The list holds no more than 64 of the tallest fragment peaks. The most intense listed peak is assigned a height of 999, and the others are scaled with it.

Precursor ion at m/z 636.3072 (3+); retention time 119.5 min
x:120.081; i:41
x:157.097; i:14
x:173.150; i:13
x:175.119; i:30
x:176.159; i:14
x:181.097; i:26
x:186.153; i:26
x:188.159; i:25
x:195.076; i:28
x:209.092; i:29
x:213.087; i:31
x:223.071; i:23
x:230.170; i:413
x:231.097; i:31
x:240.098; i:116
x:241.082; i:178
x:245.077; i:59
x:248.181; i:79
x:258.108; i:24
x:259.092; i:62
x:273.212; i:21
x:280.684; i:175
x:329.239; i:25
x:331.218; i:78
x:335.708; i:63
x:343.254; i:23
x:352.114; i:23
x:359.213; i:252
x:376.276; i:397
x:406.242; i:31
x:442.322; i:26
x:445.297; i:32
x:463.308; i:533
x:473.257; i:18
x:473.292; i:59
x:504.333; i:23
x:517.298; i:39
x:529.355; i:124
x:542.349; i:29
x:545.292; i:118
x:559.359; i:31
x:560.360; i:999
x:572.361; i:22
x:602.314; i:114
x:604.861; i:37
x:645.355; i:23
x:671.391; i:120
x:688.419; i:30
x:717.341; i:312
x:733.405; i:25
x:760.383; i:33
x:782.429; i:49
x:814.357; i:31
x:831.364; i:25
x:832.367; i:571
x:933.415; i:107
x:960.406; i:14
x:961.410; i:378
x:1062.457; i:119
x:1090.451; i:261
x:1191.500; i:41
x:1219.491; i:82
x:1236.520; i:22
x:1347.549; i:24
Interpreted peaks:
376.28  y1
463.31  y2
560.36  y3
280.68  y3++
688.42  y4
359.21  b1
545.29  b2
602.31  b3
717.34  b4
832.37  b5
961.41  b6
1090.45  b7
1219.49  b8
1347.55  b9
445.30  y2-H2O
542.35  y3-H2O
671.39  y4-NH3
335.71  y4-H2O++
814.36  b5-H2O
331.22  a1
517.30  a2
933.42  a6
1062.46  a7
1191.50  a8
231.10  int. EE-CO
240.10  int. EQ-H2O
241.08  int. EE-H2O
245.08  int. DE
258.11  int. EQ
259.09  int. EE
230.17  intact tag
Top hit: (+229.16)-EWGDDEEEQPSK(+229.16)
Match confidence: almost certain
Other contenders: none
Modifications: a TMT 6/10/11-plex tag on the N-terminus and a TMT 6/10/11-plex tag on K12; Formula: C76[13C]8H125N17[15N]2O31; Calculated mass: 1905.8998 Da; Error: -0.0 ppm; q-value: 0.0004; Precursor neutral mass: 1905.900 Da; Order not fixed by the main ion series: none

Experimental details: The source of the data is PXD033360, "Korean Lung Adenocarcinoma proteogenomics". Material from Homo sapiens was analysed. Proteolytic enzyme: trypsin. Fragmentation: HCD; instrument: Q Exactive.